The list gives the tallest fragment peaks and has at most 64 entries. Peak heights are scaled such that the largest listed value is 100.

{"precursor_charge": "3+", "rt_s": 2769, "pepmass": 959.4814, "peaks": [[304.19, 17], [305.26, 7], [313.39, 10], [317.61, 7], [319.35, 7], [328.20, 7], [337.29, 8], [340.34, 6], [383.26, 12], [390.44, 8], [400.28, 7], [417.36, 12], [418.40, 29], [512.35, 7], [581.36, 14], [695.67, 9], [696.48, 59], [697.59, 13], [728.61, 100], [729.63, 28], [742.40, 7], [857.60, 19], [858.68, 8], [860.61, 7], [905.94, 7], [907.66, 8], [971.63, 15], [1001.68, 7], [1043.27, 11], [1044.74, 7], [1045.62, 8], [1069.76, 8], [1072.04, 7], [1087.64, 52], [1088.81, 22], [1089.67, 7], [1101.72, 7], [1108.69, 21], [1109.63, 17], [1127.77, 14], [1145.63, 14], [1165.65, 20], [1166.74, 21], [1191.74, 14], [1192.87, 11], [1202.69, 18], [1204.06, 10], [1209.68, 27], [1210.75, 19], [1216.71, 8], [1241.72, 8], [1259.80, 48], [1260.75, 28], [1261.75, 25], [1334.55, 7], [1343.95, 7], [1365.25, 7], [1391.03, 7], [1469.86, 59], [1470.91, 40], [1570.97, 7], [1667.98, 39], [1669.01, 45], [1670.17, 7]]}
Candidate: [iTRAQ8plex]-LYDM[Oxidation]QHTPTPIGDETEPTIIER (0.99)
Modifications: an iTRAQ 8-plex tag on the N-terminus and oxidation on M4; Chemical formula: C118[13C]7H198N31[15N]O43S; Monoisotopic mass: 2875.4216 Da; Error: +0.3 ppm; Bonds covered: 15 of 21; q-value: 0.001; Precursor neutral mass: 2875.422 Da; Stretches of unproven order: M4-Q5, P10-I11, E14-T15, P17-I19, E21-R22
Peak assignments: y2 = 304.19 | a1 = 390.44 | y3-NH3 = 400.28 | y3 = 417.36 | b1 = 418.40 | y4-H2O = 512.35 | b2 = 581.36 | b3 = 696.48 | b3 iso1 = 697.59 | y6 = 728.61 | y6 iso1 = 729.63 | y7 = 857.60 | y7 iso1 = 858.68 | b5 = 971.63 | b15-H2O^2+ = 1001.68 | y9-H2O = 1069.76 | y9 = 1087.64 | y9 iso1 = 1088.81 | b6 = 1108.69 | b6 iso1 = 1109.63 | b7-H2O = 1191.74 | b7-H2O iso1 = 1192.87 | y10 = 1202.69 | b7 = 1209.68 | b7 iso1 = 1210.75 | y11-H2O = 1241.72 | y11 = 1259.80 | y11 iso1 = 1260.75 | y13 = 1469.86 | y13 iso1 = 1470.91 | y14 = 1570.97 | y15 = 1667.98 | y15 iso1 = 1669.01

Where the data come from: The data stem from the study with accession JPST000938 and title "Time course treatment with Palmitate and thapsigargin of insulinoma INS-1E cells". Sample species: Rattus rattus. Sample details: material: INS-1E insulinoma cells; strain: INS-1E. The proteins had been digested by trypsin. Fragmentation by CID; spectra measured on LTQ Orbitrap Velos. Fragments were measured at unit resolution, so match them within 0.5 m/z.